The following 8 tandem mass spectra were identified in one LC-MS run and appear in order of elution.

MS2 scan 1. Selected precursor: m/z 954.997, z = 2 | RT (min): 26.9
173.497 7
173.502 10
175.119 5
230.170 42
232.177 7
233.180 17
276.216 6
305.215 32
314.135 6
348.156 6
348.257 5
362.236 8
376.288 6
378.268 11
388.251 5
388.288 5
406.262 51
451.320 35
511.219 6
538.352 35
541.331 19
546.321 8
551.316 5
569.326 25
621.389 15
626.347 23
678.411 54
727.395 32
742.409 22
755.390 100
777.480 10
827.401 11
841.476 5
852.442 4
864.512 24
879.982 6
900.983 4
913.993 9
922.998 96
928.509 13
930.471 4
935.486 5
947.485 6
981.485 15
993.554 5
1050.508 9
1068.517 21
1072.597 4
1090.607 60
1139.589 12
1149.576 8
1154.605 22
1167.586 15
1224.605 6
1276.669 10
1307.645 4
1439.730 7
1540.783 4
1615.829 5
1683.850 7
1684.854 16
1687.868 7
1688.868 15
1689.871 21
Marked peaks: 451.320 y1 +K[+304.2071], 538.352 y2 +S, 742.409 y4 +GM[+15.9949], 841.476 y5 +V, 928.509 y6 +S, 1154.605 y8 +PE, 406.262 b1 +[+304.2071]-T, 569.326 b2 +Y, 626.347 b3 +G, 755.390 b4 +E, 852.442 b5 +P, 981.485 b6 +E, 1068.517 b7 +S, 1167.586 b8 +V, 1224.605 b9 +G, 621.389 y3-CH4SO, 678.411 y4-CH4SO, 777.480 y5-CH4SO, 864.512 y6-CH4SO, 993.554 y7-CH4SO, 1090.607 y8-CH4SO, 1276.669 y10-CH4SO, 1439.730 y11-CH4SO, 551.316 b2-H2O, 1050.508 b7-H2O, 1149.576 b8-H2O, 1307.645 b10-CH4SO, 378.268 a1, 541.331 a2, 727.395 a4, 1139.589 a8, 922.998 precursor-CH4SO^2, 314.135 internal-PES, 305.215 whole tag
Rank 1: [+304.2071]-TYGEPESVGM[+15.9949]SK[+304.2071] (0.99)
Intensity explained: 75% | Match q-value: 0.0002 | Neutral mass: 1907.979 Da

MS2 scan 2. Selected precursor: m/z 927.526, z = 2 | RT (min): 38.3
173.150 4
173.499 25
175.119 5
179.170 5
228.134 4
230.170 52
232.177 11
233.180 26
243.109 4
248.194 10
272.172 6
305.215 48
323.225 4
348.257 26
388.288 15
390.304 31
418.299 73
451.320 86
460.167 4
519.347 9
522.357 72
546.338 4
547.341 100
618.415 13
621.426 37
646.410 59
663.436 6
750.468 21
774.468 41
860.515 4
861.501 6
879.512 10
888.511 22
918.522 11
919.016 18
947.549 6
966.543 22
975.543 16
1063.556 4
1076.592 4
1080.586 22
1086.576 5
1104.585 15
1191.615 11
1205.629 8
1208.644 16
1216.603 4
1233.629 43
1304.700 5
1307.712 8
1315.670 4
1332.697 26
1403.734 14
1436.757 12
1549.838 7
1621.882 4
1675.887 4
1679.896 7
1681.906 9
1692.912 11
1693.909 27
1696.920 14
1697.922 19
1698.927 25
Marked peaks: 451.320 y1 +K[+304.2071], 522.357 y2 +A, 621.426 y3 +V, 750.468 y4 +E, 879.512 y5 +E, 966.543 y6 +S, 1080.586 y7 +N, 1208.644 y8 +Q, 1307.712 y9 +V, 1436.757 y10 +E, 418.299 b1 +[+304.2071]-L, 547.341 b2 +E, 646.410 b3 +V, 774.468 b4 +Q, 888.511 b5 +N, 975.543 b6 +S, 1104.585 b7 +E, 1233.629 b8 +E, 1332.697 b9 +V, 1403.734 b10 +A, 861.501 y5-H2O, 1063.556 y7-NH3, 1191.615 y8-NH3, 1086.576 b7-H2O, 1216.603 b8-NH3, 1315.670 b9-NH3, 390.304 a1, 519.347 a2, 618.415 a3, 860.515 a5, 947.549 a6, 1076.592 a7, 1205.629 a8, 1304.700 a9, 918.522 precursor-H2O^2, 919.016 precursor-NH3^2, 228.134 internal-VQ, 243.109 internal-QN, 460.167 internal-NSEE, 305.215 whole tag
Rank 1: [+304.2071]-LEVQNSEEVAK[+304.2071] (0.99)
Intensity explained: 74% | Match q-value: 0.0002 | Neutral mass: 1853.037 Da

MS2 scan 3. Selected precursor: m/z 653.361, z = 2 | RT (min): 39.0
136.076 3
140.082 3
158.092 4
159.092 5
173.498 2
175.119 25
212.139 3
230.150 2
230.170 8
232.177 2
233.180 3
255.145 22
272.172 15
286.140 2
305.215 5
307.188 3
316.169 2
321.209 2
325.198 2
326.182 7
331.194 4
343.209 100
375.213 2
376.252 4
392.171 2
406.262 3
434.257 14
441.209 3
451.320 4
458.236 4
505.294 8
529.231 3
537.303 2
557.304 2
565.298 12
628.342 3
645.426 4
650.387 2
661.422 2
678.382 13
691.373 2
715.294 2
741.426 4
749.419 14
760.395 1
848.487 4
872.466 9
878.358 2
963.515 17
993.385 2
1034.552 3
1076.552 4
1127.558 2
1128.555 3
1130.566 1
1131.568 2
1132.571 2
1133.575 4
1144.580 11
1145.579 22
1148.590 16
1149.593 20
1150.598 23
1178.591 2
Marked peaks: 175.119 y1 +R, 272.172 y2 +P, 343.209 y3 +A, 458.236 y4 +D, 557.304 y5 +V, 628.342 y6 +A, 741.426 y7 +L, 872.466 y8 +M, 434.257 b1 +[+304.2071]-E, 565.298 b2 +M, 678.382 b3 +L, 749.419 b4 +A, 848.487 b5 +V, 963.515 b6 +D, 1034.552 b7 +A, 158.092 y1-NH3, 255.145 y2-NH3, 325.198 y3-H2O, 326.182 y3-NH3, 441.209 y4-NH3, 406.262 a1, 537.303 a2, 650.387 a3, 286.140 internal-AVD, 316.169 internal-MLA, 305.215 whole tag
Rank 1: [+304.2071]-EMLAVDAPR (0.99)
Intensity explained: 61% | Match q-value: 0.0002 | Neutral mass: 1304.707 Da

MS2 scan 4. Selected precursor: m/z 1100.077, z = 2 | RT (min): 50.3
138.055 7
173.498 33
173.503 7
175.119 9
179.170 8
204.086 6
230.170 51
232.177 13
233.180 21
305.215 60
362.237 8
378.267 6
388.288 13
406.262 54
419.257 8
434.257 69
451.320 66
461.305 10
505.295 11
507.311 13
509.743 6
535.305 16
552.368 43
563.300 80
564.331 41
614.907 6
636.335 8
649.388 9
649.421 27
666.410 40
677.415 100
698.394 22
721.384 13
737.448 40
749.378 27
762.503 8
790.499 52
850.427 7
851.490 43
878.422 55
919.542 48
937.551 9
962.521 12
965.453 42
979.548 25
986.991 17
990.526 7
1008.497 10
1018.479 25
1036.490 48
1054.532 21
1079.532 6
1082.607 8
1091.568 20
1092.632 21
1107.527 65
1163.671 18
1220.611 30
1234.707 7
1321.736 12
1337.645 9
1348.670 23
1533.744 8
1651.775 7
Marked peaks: 451.320 y1 +K[+304.2071], 552.368 y2 +T, 666.410 y3 +N, 737.448 y4 +A, 851.490 y5 +N, 979.548 y6 +Q, 1092.632 y7 +L, 1163.671 y8 +A, 1234.707 y9 +A, 1321.736 y10 +S, 434.257 b1 +[+304.2071]-E, 563.300 b2 +E, 749.378 b3 +W, 878.422 b4 +E, 965.453 b5 +S, 1036.490 b6 +A, 1107.527 b7 +A, 1220.611 b8 +L, 1348.670 b9 +Q, 1533.744 b11 +NA, 649.388 y3-NH3, 962.521 y6-NH3, 1018.479 b6-H2O, 406.262 a1, 535.305 a2, 721.384 a3, 850.427 a4, 1008.497 a6, 1079.532 a7, 1091.568 precursor-NH3^2, 305.215 whole tag
Rank 1: [+304.2071]-EEWESAALQNANTK[+304.2071] (0.99)
Intensity explained: 62% | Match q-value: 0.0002 | Neutral mass: 2198.139 Da

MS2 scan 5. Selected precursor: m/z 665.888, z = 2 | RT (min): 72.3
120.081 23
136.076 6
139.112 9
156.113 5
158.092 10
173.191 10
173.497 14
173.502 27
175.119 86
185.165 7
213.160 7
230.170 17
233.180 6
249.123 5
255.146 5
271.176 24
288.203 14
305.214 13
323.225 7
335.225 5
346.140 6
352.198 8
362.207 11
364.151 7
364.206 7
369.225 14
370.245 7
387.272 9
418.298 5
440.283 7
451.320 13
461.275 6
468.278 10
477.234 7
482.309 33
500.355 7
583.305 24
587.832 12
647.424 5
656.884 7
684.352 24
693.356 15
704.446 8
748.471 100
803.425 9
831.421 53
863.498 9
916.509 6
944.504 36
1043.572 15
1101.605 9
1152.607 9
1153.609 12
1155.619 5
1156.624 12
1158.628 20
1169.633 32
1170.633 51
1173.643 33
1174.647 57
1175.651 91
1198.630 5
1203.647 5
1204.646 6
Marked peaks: 175.119 y1 +R, 288.203 y2 +I, 387.272 y3 +V, 500.355 y4 +L, 647.424 y5 +F, 748.471 y6 +T, 863.498 y7 +D, 468.278 b1 +[+304.2071]-Y, 583.305 b2 +D, 684.352 b3 +T, 831.421 b4 +F, 944.504 b5 +L, 1043.572 b6 +V, 158.092 y1-NH3, 271.176 y2-NH3, 370.245 y3-NH3, 440.283 a1, 803.425 a4, 916.509 a5, 656.884 precursor-H2O^2, 185.165 internal-LV-CO, 213.160 internal-LV, 249.123 internal-TF, 346.140 internal-DTF-H2O, 362.207 internal-TFL, 364.151 internal-DTF, 461.275 internal-TFLV, 477.234 internal-DTFL, 120.081 Imm-F, 136.076 Imm-Y, 305.214 whole tag
Rank 1: [+304.2071]-YDTFLVIR (0.99)
Intensity explained: 50% | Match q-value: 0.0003 | Neutral mass: 1329.761 Da

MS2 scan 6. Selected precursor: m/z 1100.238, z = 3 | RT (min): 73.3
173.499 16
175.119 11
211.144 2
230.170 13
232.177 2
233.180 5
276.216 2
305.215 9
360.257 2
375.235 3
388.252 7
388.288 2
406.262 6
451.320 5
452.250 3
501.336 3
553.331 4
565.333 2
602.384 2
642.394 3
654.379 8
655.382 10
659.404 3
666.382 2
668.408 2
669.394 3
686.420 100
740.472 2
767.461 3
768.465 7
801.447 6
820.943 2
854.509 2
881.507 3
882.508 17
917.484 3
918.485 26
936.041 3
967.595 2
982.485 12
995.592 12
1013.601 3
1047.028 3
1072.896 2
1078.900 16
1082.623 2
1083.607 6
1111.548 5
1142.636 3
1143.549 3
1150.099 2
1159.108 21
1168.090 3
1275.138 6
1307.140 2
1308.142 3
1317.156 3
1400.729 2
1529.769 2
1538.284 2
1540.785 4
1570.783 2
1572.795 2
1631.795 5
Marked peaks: 175.119 y1 +R, 375.235 y3 +TV, 686.420 y6 +PLT, 801.447 y7 +D, 1013.601 y9 +LV, 1142.636 y10 +E, 1400.729 y12 +EE, 1529.769 y13 +E, 1159.108 y17^2, 1317.156 y21^2, 452.250 b1 +[+304.2071]-M[+15.9949], 565.333 b2 +L, 666.382 b3 +T, 982.485 b7, 820.943 b10^2 +PK[+304.2071]E, 1143.549 b15^2, 1307.140 b18^2 +LVD, 668.408 y6-H2O, 669.394 y6-NH3, 882.508 y8-H2O, 995.592 y9-H2O, 1150.099 y17-H2O^2, 1308.142 y21-H2O^2, 501.336 b2-CH4SO, 602.384 b3-CH4SO, 659.404 b4-CH4SO, 918.485 b7-CH4SO, 1078.900 precursor-CH4SO^3, 211.144 internal-PL, 917.484 internal-PK[+304.2071]EEE, 305.215 whole tag
Rank 1: [+304.2071]-M[+15.9949]LTGSGDPK[+304.2071]EEEEEELVDPLTTVR (0.99)
Intensity explained: 65% | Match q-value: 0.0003 | Neutral mass: 3297.692 Da

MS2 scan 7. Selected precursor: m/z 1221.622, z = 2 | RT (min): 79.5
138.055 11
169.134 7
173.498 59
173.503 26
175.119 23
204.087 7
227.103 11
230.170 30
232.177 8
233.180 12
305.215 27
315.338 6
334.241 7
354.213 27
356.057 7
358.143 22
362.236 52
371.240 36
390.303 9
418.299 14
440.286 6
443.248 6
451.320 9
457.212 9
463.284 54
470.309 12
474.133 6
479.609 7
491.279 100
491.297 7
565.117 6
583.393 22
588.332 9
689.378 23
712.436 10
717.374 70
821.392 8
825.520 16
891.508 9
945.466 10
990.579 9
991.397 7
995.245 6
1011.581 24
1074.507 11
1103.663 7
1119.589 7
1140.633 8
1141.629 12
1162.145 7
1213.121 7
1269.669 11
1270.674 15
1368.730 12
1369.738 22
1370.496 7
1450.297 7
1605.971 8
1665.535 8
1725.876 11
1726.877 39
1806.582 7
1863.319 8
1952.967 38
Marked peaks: 175.119 y1 +R, 371.240 y3 +PV, 470.309 y4 +V, 583.393 y5 +I, 712.436 y6 +E, 825.520 y7 +L, 1011.581 y9 +GE, 1140.633 y10 +E, 1269.669 y11 +E, 1368.730 y12 +V, 1725.876 y15 +PME, 362.236 b1 +[+304.2071]-G, 491.279 b2 +E, 588.332 b3 +P, 717.374 b4 +E, 945.466 b6 +PM, 1074.507 b7 +E, 354.213 y3-NH3, 334.241 a1, 463.284 a2, 689.378 a4, 1213.121 precursor-NH3^2, 227.103 internal-EP, 358.143 internal-EPM, 457.212 internal-PMEV, 305.215 whole tag, 1270.674 y11 isotope
Rank 1: [+304.2071]-GEPEPMEVEEGELEIVPVR (0.99)
Intensity explained: 58% | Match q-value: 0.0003 | Neutral mass: 2441.229 Da

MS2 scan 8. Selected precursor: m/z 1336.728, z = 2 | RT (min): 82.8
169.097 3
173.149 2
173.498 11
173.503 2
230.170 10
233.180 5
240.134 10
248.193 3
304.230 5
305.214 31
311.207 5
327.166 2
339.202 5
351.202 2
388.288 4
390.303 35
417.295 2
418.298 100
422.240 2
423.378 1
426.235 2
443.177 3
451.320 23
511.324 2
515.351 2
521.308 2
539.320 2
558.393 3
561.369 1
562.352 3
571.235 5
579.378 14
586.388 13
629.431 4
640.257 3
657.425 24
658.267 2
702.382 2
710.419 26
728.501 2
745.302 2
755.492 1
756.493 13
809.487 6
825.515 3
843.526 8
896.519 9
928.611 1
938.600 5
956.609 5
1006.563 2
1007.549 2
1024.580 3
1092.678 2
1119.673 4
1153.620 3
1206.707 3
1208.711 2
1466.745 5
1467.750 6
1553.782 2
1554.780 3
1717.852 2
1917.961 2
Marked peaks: 451.320 y1 +K[+304.2071], 579.378 y2 +Q, 710.419 y3 +M, 809.487 y4 +V, 896.519 y5 +S, 1024.580 y6 +Q, 1153.620 y7 +E, 1466.745 y10 +PTD, 1553.782 y11 +S, 418.298 b1 +[+304.2071]-L, 515.351 b2 +P, 586.388 b3 +A, 657.425 b4 +A, 756.493 b5 +V, 843.526 b6 +S, 956.609 b7 +L, 1119.673 b8 +Y, 1206.707 b9 +S, 561.369 y2-H2O, 562.352 y2-NH3, 1006.563 y6-H2O, 1007.549 y6-NH3, 825.515 b6-H2O, 938.600 b7-H2O, 390.303 a1, 558.393 a3, 629.431 a4, 728.501 a5, 928.611 a7, 169.097 internal-PA, 240.134 internal-PAA, 339.202 internal-PAAV, 426.235 internal-PAAVS, 443.177 internal-PTDE, 539.320 internal-PAAVSL, 571.235 internal-PTDEQ, 658.267 internal-PTDEQS, 305.214 whole tag, 1467.750 y10 isotope, 1554.780 y11 isotope
Rank 1: [+304.2071]-LPAAVSLYSPTDEQSVMQK[+304.2071] (0.99)
Intensity explained: 84% | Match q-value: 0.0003 | Neutral mass: 2671.441 Da

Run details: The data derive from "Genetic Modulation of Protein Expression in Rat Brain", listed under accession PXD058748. Sample source (organism): Rattus norvegicus. Experimental condition: material: whole brain. Enzyme used for proteolysis: trypsin. Instrument and fragmentation method: Orbitrap Fusion, HCD.